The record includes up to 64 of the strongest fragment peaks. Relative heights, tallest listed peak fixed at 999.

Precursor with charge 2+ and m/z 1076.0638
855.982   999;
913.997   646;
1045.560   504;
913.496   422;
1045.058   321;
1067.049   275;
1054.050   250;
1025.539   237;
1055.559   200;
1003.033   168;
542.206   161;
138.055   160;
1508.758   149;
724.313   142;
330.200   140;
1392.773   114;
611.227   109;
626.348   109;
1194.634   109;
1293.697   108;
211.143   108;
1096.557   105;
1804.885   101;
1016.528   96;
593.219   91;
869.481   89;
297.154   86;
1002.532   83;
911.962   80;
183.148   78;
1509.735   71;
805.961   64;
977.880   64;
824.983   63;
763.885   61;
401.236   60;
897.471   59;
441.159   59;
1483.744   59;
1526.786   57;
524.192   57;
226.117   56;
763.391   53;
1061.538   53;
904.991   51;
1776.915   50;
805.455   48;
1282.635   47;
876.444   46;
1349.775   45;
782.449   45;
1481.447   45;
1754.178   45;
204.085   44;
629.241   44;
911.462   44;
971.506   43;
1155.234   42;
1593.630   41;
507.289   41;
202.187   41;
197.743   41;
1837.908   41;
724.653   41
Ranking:
  [-17.0265]-QVDDTSIVVRWSRPQAPIT, firm
Mods: cyclisation to pyroglutamate on the N-terminus
Formula: C95H151N27O30
Theoretical neutral mass: 2150.1120 Da
Share of listed intensity explained: 61%
Backbone bonds with an ion: 11 of 18
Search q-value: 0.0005
Source protein: Fibronectin (FN1, P02751)
Taxon: Homo sapiens
Ion assignments: 855.98 [y(15)++], 914.00 [y(16)++ 13C], 913.50 [y(16)++], 1067.05 [p-H2O++], 1055.56 [y(9)], 542.21 [b(5)], 724.31 [b(7)-H2O], 330.20 [y(3)], 1392.77 [y(12)-NH3], 611.23 [b(6)-H2O], 626.35 [y(6)], 1194.63 [y(10)-NH3], 1293.70 [y(11)-NH3], 211.14 [int. PI], 1096.56 [b(10)], 1804.89 [b(16)-NH3], 1016.53 [b(18)++], 869.48 [y(8)], 297.15 [int. PQA], 911.96 [b(16)++ 13C], 183.15 [int. PI-CO], 805.96 [y(14)++ 13C], 401.24 [y(4)], 441.16 [b(4)], 524.19 [b(5)-H2O], 226.12 [int. PQ], 763.39 [b(13)++], 805.46 [y(14)++], 1282.64 [b(11)], 782.45 [y(7)], 629.24 [b(6)], 911.46 [b(16)++], 507.29 [int. PQAPI]

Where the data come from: Taxonomy: Homo sapiens. Experimental condition: material: tumor tissue; clinical group: clear cell renal cell carcinoma; extract: HLA class II peptides (Tü39 and L243 immunoprecipitation). Proteolytic digestion was not part of the sample preparation. The peptide ions were fragmented by HCD; the mass spectrometer was LTQ Orbitrap.